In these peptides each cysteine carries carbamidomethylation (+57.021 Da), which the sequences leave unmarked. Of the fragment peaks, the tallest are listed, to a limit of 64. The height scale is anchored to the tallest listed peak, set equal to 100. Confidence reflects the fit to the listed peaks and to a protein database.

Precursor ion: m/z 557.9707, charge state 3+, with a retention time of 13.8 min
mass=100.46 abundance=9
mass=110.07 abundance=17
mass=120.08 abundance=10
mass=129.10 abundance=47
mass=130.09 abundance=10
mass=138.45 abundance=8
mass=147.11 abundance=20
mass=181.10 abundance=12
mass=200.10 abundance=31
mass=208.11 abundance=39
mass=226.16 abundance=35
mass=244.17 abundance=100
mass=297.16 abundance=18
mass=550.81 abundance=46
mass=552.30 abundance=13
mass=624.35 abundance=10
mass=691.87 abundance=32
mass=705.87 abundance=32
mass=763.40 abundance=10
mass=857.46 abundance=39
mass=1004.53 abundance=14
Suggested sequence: QPAQFPSRPPPPQPK, probability 0.90
Calculated monoisotopic mass: 1670.8893 Da
Precursor error: +0.6 ppm
Explained intensity: 74%
Cleavages seen: 5 of 14
Protein: Disintegrin and metalloproteinase domain-containing protein 9 (Adam9, Q61072)
Location: 808-822
Protein's organism: Mus musculus
Precursor neutral mass: 1670.890 Da
Residues the ladder does not order: Q1-A3, P6-Q13
Peak identities:
* 120.08 = F immonium
* 129.10 = y1-H2O
* 130.09 = y1-NH3
* 147.11 = y1
* 200.10 = int AQ
* 208.11 = b2-H2O
* 226.16 = y2-H2O
* 244.17 = y2
* 297.16 = b3
* 550.81 = y10(2+)
* 624.35 = y11(2+)
* 705.87 = b13-H2O(2+)
* 763.40 = b14(2+)

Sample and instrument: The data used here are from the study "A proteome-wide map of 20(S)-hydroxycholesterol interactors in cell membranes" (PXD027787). In terms of species, the sample is from Mus musculus. Conditions of this sample: strain: NIH3T3; material: cell lysate; extract: biotinylated 20(S)-hydroxycholesterol probe pulldown. The proteins were cleaved with trypsin. MS2 fragmentation method: HCD.